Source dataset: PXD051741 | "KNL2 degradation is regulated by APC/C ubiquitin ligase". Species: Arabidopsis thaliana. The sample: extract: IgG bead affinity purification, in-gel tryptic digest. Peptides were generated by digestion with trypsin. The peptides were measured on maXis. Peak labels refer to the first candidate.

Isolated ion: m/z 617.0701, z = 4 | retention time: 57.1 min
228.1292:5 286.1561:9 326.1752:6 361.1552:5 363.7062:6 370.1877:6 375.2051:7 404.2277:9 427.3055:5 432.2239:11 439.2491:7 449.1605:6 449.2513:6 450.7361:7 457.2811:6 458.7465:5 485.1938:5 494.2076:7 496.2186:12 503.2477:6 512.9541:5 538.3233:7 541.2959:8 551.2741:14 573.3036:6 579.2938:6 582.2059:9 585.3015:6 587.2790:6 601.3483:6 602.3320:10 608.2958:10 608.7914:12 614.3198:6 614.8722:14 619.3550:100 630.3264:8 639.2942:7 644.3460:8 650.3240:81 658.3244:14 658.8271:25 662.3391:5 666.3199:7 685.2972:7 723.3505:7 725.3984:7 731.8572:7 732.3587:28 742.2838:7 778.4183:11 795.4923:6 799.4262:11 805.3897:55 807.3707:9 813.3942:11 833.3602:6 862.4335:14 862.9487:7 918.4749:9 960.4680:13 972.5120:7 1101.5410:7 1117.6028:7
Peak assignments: 650.3240 is y6; 778.4183 is y7; 1101.5410 is y10; 551.2741 is y10²⁺; 608.7914 is y11²⁺; 658.3244 is y12²⁺; 731.8572 is y13²⁺; 805.3897 is y14²⁺; 918.4749 is y16²⁺; 432.2239 is b4; 630.3264 is b6; 723.3505 is y13-NH3²⁺; 725.3984 is b7-H2O; 404.2277 is a4; 602.3320 is a6
Candidate: VQGFPTLLFFVDGEHKPYTGGR, fairly high, 90%
Chemical formula: C116H169N29O31
Intensity explained: 35%
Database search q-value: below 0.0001
Neutral mass: 2464.251 Da